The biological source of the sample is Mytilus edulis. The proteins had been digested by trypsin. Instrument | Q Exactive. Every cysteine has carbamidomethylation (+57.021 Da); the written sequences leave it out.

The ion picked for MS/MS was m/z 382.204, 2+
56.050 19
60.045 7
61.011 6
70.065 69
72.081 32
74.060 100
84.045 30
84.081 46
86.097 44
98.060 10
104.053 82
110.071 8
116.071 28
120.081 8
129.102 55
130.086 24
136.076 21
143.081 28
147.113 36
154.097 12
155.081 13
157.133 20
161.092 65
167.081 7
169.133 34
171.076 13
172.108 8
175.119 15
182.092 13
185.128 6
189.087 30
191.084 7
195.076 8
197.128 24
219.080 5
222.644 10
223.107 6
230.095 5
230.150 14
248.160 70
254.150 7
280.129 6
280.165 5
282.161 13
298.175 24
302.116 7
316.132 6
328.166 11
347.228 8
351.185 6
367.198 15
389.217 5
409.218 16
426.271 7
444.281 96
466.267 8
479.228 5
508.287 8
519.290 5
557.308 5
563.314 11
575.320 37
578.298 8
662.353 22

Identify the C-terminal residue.
K, that is, lysine.

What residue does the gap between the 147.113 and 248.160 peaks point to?
Taking the difference yields 101.047, in agreement with threonine (T), residue mass 101.048.

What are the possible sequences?
TSMPVTK
Confidence in the match: secure

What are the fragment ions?
60.045 → immonium S
70.065 → immonium P
72.081 → immonium V
74.060 → a1
84.081 → immonium K-17
104.053 → immonium M
129.102 → y1-18
130.086 → y1-17
147.113 → y1
161.092 → a2
169.133 → int(PV-28)
171.076 → b2-18
189.087 → b2
191.084 → int(SM-28)
197.128 → int(PV)
219.080 → int(SM)
222.644 → y4^2+
230.150 → y2-18
248.160 → y2
280.165 → int(PVT-18)
298.175 → int(PVT)
302.116 → b3-18
316.132 → int(SMP)
328.166 → int(MPV)
347.228 → y3
426.271 → y4-18
444.281 → y4
557.308 → y5-18
575.320 → y5
662.353 → y6